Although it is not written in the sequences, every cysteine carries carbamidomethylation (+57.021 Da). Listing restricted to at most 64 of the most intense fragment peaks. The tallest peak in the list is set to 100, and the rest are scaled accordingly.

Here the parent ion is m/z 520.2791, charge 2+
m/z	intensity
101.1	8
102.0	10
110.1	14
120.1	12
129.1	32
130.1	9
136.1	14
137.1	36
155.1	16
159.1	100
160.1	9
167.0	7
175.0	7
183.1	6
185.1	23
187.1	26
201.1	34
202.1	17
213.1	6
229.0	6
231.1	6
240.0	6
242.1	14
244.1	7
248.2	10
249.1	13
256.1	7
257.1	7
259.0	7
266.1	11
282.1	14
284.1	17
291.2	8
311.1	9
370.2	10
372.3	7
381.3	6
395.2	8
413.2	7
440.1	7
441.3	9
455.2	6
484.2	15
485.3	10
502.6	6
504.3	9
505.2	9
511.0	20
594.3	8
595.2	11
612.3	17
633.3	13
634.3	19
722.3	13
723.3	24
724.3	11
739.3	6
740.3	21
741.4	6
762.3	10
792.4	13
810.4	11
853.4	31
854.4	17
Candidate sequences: {"SVIQQAEEK[Label:13C(6)15N(2)]": 0.99}
Mods: a heavy SILAC label on K9; Theoretical neutral mass: 1038.5437 Da; Share of listed intensity explained: 47%; Bond coverage: 7 of 8; Protein: Palmdelphin (PALMD, Q9NP74); Position in protein: 331-339; Protein's organism: Homo sapiens; Observed mass: 1038.544 Da
Matched peaks: a2 (159.1); y1-H2O (137.1); y7 (853.4); b2 (187.1); y6-NH3 (723.3); y6 (740.3); y2 (284.1); y5 (612.3); y7 isotope (854.4); y1 (155.1); y4 (484.2); b3-H2O (282.1); y6-H2O (722.3); y2-H2O (266.1); y6-NH3 isotope (724.3); y5-NH3 (595.2); y5-H2O (594.3); y3-H2O (395.2); y3 (413.2); b7-NH3 (739.3); y6 isotope (741.4)

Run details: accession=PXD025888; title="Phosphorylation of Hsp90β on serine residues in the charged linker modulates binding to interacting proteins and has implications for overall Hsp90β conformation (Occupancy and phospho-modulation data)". The sample is from Homo sapiens. Run on Orbitrap Fusion. Expect fragment mass errors of up to 0.5 m/z.